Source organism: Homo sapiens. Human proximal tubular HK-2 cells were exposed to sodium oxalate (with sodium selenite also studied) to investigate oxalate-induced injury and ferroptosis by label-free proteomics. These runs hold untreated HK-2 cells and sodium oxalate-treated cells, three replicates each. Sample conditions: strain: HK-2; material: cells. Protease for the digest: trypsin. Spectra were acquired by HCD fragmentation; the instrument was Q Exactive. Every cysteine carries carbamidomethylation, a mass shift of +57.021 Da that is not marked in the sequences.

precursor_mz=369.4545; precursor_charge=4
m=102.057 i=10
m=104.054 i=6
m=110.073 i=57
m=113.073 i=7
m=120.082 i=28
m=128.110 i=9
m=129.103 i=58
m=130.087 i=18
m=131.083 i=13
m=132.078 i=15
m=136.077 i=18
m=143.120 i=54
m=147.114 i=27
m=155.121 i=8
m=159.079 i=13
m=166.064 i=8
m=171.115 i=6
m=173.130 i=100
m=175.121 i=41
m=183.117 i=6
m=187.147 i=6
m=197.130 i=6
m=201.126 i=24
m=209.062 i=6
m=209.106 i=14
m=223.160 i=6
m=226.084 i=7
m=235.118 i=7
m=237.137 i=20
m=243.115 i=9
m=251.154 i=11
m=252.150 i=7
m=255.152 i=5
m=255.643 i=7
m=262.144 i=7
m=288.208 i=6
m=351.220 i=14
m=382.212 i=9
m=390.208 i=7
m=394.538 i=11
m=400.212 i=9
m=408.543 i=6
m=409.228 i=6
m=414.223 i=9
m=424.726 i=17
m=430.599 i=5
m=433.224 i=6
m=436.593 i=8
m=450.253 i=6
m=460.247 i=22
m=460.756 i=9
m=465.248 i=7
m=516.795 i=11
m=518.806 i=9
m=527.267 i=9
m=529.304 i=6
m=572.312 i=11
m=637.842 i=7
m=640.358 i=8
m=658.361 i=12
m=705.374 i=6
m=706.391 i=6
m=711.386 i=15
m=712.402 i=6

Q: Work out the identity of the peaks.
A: y1 = 147.114; y2 = 262.144; y3 = 390.208; y4 = 527.267; y5 = 640.358; y6 = 711.386; y7++ = 424.726; y8++ = 460.247; y9++ = 516.795; y11++ = 637.842; b2 = 201.126; y1-H2O = 129.103; y1-NH3 = 130.087; y10-NH3++ = 572.312; b2-H2O = 183.117; b8-H2O++ = 409.228; a2 = 173.130; internal QLAH = 450.253; imm. H = 110.073

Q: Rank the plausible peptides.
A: TVNQLAHALHQDK
Posterior probability: 0.99
Other possibilities: n/a

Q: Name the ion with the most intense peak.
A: That's a2 at m/z 173.130, in other words the first 2 residues (TV), charge 1+, minus CO.

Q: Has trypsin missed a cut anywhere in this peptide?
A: None present.

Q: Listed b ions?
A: b2.